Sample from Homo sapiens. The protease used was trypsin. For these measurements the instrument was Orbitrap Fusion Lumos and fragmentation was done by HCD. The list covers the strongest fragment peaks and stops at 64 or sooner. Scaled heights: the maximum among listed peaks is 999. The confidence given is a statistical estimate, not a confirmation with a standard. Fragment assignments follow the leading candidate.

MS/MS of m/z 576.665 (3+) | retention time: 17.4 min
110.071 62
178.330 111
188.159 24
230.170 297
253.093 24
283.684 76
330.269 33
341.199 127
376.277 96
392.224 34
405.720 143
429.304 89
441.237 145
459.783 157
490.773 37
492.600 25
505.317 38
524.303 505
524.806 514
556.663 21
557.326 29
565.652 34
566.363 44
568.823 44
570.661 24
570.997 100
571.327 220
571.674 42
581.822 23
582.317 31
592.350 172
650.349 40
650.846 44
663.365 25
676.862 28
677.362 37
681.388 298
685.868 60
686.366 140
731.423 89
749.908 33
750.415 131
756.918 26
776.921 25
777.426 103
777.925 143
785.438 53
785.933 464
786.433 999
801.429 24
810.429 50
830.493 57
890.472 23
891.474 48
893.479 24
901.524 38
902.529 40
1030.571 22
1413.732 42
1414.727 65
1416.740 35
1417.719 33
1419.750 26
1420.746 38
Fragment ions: y1 = 376.277 | y2 = 505.317 | y3 = 592.350 | y6²⁺ = 459.783 | y7²⁺ = 524.303 | y8²⁺ = 581.822 | y9²⁺ = 650.349 | y10²⁺ = 685.868 | b2 = 429.304 | b3 = 566.363 | b3²⁺ = 283.684 | b4 = 681.388 | b4²⁺ = 341.199 | b5 = 810.429 | b5²⁺ = 405.720 | b6²⁺ = 441.237 | b7²⁺ = 490.773 | b8²⁺ = 568.823 | b10²⁺ = 676.862 | y4-NH3 = 731.423 | y5-NH3 = 830.493 | y6-NH3 = 901.524 | y7-NH3 = 1030.571 | a1 = 330.269 | precursor-H2O³⁺ = 570.661 | precursor-NH3³⁺ = 570.997 | internal HD = 253.093 | immonium H = 110.071 | whole tag = 230.170 | y7²⁺ M+1 = 524.806 | y9²⁺ M+1 = 650.846 | b10²⁺ M+1 = 677.362 | y6-NH3 M+1 = 902.529
Sequence: (tmt)-KAHDEAVRSEK(tmt) 0.60; or K(tmt)AHDEAVRSEK(tmt) 0.35
From protein: Pescadillo homolog (PES1, O00541)
Precursor neutral mass: 1726.973 Da